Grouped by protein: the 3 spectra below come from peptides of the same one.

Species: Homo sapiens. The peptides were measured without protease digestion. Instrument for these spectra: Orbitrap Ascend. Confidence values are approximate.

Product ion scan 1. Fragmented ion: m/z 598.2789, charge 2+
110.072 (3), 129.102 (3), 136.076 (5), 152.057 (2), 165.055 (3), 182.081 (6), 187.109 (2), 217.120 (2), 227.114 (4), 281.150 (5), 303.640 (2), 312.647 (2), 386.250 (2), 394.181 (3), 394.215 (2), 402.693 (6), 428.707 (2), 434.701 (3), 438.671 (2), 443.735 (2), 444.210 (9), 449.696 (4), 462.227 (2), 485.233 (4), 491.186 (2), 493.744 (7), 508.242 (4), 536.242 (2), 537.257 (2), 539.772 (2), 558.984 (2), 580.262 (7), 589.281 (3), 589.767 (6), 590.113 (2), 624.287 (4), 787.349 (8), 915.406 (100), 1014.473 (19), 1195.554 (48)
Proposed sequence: NERHSYQVY
Estimated probability: 99%
Identified fragments: {"182.081": "y1", "281.150": "y2", "537.257": "b4", "624.287": "b5", "312.647": "b5++", "787.349": "b6", "394.181": "b6++", "915.406": "b7", "1014.473": "b8", "303.640": "b5-H2O++", "449.696": "b7-NH3++", "589.767": "precursor-NH3++", "1195.554": "precursor", "110.072": "imm. H", "136.076": "imm. Y"}

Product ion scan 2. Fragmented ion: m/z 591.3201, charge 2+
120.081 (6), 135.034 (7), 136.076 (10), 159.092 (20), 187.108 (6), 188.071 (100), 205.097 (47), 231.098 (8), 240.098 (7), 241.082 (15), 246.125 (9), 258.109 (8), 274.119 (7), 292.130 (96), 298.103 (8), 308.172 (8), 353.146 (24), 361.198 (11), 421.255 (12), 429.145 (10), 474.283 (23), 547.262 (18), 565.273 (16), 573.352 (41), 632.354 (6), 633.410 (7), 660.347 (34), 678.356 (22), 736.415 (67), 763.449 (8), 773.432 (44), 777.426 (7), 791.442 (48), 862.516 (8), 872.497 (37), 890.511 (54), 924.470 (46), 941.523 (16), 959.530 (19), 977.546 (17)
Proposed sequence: EQIGHILVSW
Estimated probability: 99%
Identified fragments: {"205.097": "y1", "292.130": "y2", "258.109": "b2", "565.273": "b5", "678.356": "b6", "791.442": "b7", "890.511": "b8", "977.546": "b9", "274.119": "y2-H2O", "736.415": "y6-H2O", "240.098": "b2-H2O", "241.082": "b2-NH3", "547.262": "b5-H2O", "660.347": "b6-H2O", "773.432": "b7-H2O", "872.497": "b8-H2O", "959.530": "b9-H2O", "763.449": "a7", "862.516": "a8", "187.108": "VS internal", "308.172": "IGH internal", "421.255": "IGHI internal", "159.092": "imm. W"}

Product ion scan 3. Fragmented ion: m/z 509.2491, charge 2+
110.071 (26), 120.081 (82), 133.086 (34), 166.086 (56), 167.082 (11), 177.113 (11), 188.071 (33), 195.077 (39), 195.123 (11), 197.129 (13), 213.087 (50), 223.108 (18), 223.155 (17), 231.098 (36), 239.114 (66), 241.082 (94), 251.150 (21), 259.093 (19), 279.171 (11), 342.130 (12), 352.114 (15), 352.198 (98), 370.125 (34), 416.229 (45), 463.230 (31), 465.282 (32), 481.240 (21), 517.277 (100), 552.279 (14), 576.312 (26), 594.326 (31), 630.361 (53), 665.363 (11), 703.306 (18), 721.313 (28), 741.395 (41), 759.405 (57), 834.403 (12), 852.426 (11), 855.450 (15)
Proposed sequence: EEELTHIF
Estimated probability: 99%
Identified fragments: {"166.086": "y1", "279.171": "y2", "416.229": "y3", "517.277": "y4", "630.361": "y5", "759.405": "y6", "259.093": "b2", "741.395": "y6-H2O", "241.082": "b2-H2O", "370.125": "b3-H2O", "721.313": "b6-H2O", "834.403": "b7-H2O", "231.098": "a2", "223.155": "HI-CO internal", "239.114": "TH internal", "251.150": "HI internal", "352.198": "LTH internal", "465.282": "LTHI internal", "481.240": "ELTH internal", "110.071": "imm. H", "120.081": "imm. F"}

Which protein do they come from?
Neuroepithelial cell-transforming gene 1 protein (NET1, Q7Z628).

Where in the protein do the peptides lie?
EEELTHIF (212-219), EQIGHILVSW (247-256), NERHSYQVY (419-427).

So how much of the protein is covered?
5% of the sequence (27 out of 596 residues).